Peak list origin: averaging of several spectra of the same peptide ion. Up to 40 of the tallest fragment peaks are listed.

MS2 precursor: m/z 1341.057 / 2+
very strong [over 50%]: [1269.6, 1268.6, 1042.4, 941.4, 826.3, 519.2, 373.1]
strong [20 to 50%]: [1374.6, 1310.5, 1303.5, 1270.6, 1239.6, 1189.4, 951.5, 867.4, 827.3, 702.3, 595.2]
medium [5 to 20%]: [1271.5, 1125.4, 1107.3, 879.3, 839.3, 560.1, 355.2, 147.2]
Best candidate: EELGSDVDM(+15.99)DSLANM(+15.99)TDGYSGSDLK
ID confidence: 0.90
Monoisotopic mass: 2680.1004 Da
Share of listed intensity explained: 48%
Bond coverage: 9 of 24
Explained peaks:
- y1, 147.2
- b3-NH3, 355.2
- y5, 519.2
- a7, 702.3
- y8, 826.3
- y9, 941.4
- y10, 1042.4
- b10, 1107.3
- y11, 1189.4
- y12, 1303.5
- y13, 1374.6

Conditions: Material from Zea mays was analysed. The spectra were recorded with HCD fragmentation. Expect fragment mass errors of up to 0.5 m/z.